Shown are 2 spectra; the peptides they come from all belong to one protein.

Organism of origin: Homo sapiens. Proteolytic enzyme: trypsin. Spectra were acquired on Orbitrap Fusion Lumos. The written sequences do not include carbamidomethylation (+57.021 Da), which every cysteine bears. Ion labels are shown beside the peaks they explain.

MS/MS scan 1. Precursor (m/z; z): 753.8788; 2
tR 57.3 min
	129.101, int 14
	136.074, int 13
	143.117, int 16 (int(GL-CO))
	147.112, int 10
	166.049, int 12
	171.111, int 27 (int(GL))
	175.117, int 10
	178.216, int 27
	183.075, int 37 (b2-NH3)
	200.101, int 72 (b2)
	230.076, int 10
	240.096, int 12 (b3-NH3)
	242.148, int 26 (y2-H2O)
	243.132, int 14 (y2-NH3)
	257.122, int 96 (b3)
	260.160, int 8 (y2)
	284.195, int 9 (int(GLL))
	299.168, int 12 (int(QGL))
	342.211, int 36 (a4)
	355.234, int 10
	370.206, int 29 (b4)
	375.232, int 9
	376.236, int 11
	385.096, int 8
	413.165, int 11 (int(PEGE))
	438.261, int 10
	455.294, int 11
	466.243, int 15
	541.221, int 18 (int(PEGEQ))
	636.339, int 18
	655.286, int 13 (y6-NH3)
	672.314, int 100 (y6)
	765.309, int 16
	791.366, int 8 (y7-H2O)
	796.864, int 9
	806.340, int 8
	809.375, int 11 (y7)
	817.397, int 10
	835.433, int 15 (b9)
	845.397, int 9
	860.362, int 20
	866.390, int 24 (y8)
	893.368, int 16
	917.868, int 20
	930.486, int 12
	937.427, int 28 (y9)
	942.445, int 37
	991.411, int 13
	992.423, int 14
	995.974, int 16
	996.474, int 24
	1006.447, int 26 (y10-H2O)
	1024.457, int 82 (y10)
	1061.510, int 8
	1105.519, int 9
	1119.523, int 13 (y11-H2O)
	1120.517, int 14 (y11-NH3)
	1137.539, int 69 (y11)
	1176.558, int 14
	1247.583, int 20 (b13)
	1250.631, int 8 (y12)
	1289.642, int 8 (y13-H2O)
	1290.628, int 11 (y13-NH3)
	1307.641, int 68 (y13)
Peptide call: AQGLLSAGHPEGEQI (99%)

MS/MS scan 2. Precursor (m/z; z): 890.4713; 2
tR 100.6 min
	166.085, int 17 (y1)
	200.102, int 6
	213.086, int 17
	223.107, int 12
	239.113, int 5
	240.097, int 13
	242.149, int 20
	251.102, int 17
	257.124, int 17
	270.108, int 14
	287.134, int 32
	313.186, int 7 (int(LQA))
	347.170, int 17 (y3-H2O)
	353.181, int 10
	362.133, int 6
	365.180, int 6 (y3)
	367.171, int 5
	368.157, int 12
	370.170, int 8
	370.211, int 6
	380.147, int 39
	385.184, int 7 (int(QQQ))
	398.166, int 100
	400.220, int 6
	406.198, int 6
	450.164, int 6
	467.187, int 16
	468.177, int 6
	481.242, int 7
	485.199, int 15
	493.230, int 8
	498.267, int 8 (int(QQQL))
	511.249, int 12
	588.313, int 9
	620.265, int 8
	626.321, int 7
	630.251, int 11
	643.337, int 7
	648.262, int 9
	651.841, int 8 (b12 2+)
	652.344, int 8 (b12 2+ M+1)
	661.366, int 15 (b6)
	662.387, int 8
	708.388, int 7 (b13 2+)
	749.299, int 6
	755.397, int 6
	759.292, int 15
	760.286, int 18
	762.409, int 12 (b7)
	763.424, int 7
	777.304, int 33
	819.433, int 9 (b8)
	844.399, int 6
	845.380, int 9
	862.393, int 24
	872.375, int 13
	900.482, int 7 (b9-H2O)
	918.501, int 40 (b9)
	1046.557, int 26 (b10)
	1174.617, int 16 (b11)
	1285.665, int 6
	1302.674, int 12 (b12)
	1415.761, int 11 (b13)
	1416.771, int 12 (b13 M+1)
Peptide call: KFANSLTGVQQQLQAF (99%)

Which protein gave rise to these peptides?
Spectrin beta chain, erythrocytic (SPTB, P11277).